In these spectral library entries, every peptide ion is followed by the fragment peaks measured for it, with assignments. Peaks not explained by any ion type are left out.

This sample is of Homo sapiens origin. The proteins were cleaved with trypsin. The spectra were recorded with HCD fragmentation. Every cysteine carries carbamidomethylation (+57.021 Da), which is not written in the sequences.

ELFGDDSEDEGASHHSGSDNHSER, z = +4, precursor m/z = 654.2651
110.072 6 Imm-H
120.081 100 Imm-F
129.066 3 internal-GA
175.119 10 y1
177.103 7 internal-FG-CO
185.056 3 internal-DS-H2O
189.089 3 internal-SE-CO
199.072 2 internal-SE-H2O
203.067 6 internal-DS
205.098 8 internal-FG
215.140 50 a2
217.083 7 internal-SE
225.124 9 b2-H2O
231.062 7 internal-DD
243.135 10 b2
288.084 6 internal-GDD
320.124 15 internal-FGD
321.652 6 y5 2+
372.193 6 b3-H2O
391.194 10 y3
435.152 7 internal-FGDD
494.706 3 y9 2+
528.258 3 y4
563.240 14 y10 2+
631.768 5 y11 2+
642.297 20 y5
646.592 3 y18 3+
675.286 3 y12 2+
710.800 3 y13 2+
739.314 26 y14 2+
742.285 6 y21 3+
794.829 9 y15-H2O 2+
803.833 11 y15 2+
852.337 3 y16-H2O 2+
861.348 16 y16 2+
861.846 22 y16 2+ 13C
901.377 11 y8
916.868 6 y17-H2O 2+
960.879 3 y18-NH3 2+
988.410 22 y9
1112.916 3 y21 2+
1125.470 12 y10
Probability: 99%

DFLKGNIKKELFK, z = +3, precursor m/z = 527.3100
120.081 22 Imm-F
129.102 77 y1-H2O
130.086 19 y1-NH3
147.113 22 y1
235.108 100 a2
242.187 8 internal-LK
258.145 5 internal-KE
263.103 39 b2
294.181 13 y2
332.706 5 y5 2+
407.266 9 y3
413.251 7 internal-LKGN
488.970 32 y12 3+
521.309 19 parent-H2O 3+
521.640 43 parent-NH3 3+
529.824 12 y9-H2O 2+
530.319 7 y9-NH3 2+
536.306 8 y4
538.827 30 y9 2+
587.340 7 b10 2+
593.872 9 y10-H2O 2+
594.366 8 y10-NH3 2+
602.875 54 y10 2+
643.875 9 b11 2+
646.393 9 y5-H2O
650.412 8 y11-H2O 2+
650.910 9 y11-NH3 2+
659.416 60 y11 2+
664.403 28 y5
675.339 7 b6
708.902 6 b12-NH3 2+
717.413 17 b12 2+
788.428 6 b7
792.494 9 y6
1076.654 7 y9
Probability: 99%

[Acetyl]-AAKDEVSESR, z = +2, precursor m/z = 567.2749
157.098 7 a2
158.093 3 y1-NH3
167.082 29 b2-H2O
175.119 15 y1
185.093 2 b2
200.140 4 internal-AK
245.077 2 internal-DE
245.125 4 y2-NH3
262.151 23 y2
295.177 3 b3-H2O
344.145 2 internal-DEV
391.194 3 y3
410.204 7 b4-H2O
428.213 3 b4
461.201 3 y4-NH3
466.720 4 y8-NH3 2+
475.234 9 y8 2+
478.226 23 y4
510.753 4 y9 2+
539.247 3 b5-H2O
557.259 2 b5
558.270 15 parent-H2O 2+
577.295 24 y5
688.327 6 y6-H2O
706.338 41 y6
803.354 5 y7-H2O
804.337 2 y7-NH3
821.365 100 y7
931.448 3 y8-H2O
932.437 2 y8-NH3
949.460 48 y8
1020.498 4 y9
Probability: 99%